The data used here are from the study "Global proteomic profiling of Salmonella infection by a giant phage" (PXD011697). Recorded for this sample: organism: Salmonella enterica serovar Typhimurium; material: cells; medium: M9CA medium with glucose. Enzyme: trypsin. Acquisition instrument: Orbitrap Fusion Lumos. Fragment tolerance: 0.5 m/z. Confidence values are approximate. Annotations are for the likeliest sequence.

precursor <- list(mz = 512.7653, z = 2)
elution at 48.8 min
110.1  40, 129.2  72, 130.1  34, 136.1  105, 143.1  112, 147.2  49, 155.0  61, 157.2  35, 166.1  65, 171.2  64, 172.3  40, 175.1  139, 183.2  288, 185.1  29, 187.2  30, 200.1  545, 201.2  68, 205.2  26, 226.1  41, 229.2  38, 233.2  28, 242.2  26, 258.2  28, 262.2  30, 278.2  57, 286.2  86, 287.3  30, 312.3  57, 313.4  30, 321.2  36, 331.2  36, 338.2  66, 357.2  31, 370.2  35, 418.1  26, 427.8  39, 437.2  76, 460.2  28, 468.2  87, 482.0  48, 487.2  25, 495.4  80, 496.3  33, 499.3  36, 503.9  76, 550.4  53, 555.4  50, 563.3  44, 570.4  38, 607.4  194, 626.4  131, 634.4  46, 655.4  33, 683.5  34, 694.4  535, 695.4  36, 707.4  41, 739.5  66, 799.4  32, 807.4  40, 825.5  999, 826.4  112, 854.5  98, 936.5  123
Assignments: 175.1 is y_1 +R, 338.2 is y_2 +Y, 437.2 is y_3 +V, 550.4 is y_4 +L, 607.4 is y_5 +G, 694.4 is y_6 +S, 825.5 is y_7 +M, 200.1 is b_2 +AQ, 331.2 is b_3 +M, 418.1 is b_4 +S, 157.2 is y_1-H2O, 321.2 is y_2-NH3, 807.4 is y_7-H2O, 936.5 is y_8-NH3, 468.2 is y_8-H2O²⁺, 183.2 is b_2-NH3, 570.4 is b_6-H2O, 136.1 is Y immonium, 695.4 is y_6 13C, 826.4 is y_7 13C
Interpretation: AQMSGLVYR
Est. probability: 99%
Other candidates: none found
Chemical formula: C44H73N13O13S
Mass error: -1.1 ppm
Residues whose order the peaks leave open: A1-Q2